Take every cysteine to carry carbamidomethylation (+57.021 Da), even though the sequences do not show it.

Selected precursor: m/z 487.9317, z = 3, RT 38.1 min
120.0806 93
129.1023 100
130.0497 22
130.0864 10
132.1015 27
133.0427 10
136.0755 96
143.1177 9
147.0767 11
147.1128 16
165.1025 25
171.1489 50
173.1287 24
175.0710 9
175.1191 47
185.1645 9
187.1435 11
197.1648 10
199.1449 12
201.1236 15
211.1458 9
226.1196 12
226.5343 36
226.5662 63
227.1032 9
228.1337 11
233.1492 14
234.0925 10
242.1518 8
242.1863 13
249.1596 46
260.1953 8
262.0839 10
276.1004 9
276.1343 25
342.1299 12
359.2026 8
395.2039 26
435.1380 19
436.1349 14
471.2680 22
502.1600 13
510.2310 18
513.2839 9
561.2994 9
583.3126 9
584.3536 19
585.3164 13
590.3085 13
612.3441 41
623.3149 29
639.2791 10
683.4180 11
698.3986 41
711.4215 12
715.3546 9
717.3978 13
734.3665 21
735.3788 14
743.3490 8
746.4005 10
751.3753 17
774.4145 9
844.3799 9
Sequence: TTRPGVVQIDGYR
Confidence: 0.99
Molecular formula: C63H104N20O20 | Calculated mass: 1460.7736 Da | Mass error: -0.2 ppm | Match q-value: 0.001 | Protein match: Uncharacterized protein (CBS1_05200, A0ABX5QRU6) | Location: 41-53 | Protein's organism: Fervidobacterium changbaicum | Neutral mass: 1460.773 Da
Fragment annotation: 136.0755 -> immonium Y, 175.1191 -> y1, 612.3441 -> b6, 623.3149 -> y5, 395.2039 -> y3, 584.3536 -> a6, 510.2310 -> y4, 751.3753 -> y6, 711.4215 -> b7, 683.4180 -> a7, 513.2839 -> b5, 359.2026 -> b3

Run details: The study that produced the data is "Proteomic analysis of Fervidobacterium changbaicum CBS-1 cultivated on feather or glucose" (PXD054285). Sample origin: Fervidobacterium changbaicum. Bead-beating protein extraction, short SDS-PAGE migration, single band excision, cysteine alkylation, trypsin digestion; Exploris 480 data-dependent acquisition, label-free spectral counting. Digestion enzyme: trypsin. Mass spectrometer: Orbitrap Exploris 480.